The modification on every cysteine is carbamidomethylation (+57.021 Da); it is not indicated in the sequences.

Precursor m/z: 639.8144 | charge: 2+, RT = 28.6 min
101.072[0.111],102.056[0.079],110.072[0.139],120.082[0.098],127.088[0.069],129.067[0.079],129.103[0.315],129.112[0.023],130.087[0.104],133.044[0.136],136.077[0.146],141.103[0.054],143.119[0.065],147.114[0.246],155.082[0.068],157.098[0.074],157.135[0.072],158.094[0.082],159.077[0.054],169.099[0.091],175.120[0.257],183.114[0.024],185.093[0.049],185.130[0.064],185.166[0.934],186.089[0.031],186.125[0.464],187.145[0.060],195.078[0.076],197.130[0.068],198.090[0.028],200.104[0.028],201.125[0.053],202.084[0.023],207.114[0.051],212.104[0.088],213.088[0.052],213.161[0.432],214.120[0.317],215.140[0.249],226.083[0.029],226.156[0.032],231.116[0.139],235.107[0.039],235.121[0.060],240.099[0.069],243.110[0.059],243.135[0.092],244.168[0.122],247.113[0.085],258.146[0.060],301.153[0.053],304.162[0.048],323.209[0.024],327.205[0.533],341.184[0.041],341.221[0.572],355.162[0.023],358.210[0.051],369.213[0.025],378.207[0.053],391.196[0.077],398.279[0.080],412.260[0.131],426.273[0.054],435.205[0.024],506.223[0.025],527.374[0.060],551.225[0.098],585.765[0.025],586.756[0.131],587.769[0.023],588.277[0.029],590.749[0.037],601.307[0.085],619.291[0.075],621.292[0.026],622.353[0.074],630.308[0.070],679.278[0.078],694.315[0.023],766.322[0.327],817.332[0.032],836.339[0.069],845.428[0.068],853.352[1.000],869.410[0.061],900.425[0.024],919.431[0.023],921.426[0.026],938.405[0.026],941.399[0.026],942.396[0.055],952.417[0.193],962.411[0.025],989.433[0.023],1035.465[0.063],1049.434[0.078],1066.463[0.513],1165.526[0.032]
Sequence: IVNVSSQCSQ[Deamidated]R
Match probability: 99%
Mods: deamidation on Q10
Elemental formula: C50H87N17O20S
Error: +8.5 ppm
Taxon: Homo sapiens
Fragment matches: y1 = 175.12; y2 = 304.16; y3 = 391.20; y4 = 551.23; y5 = 679.28; y6 = 766.32; y7 = 853.35; y8 = 952.42; y9 = 1066.46; y10 = 1165.53; b2 = 213.16; b3 = 327.21; b4 = 426.27; y1-NH3 = 158.09; y9-NH3 = 1049.43; a2 = 185.17; a4 = 398.28; internal VN-CO = 186.13; internal VN = 214.12; internal NVS = 301.15; imm(Q) = 101.07; imm(C(cam)) = 133.04

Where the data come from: The sample was sourced from Homo sapiens. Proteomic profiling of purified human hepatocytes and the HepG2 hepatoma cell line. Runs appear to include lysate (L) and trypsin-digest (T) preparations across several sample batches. Recorded for this sample: method: Q Exactive, LC-MS/MS. MS2 fragmentation method: HCD.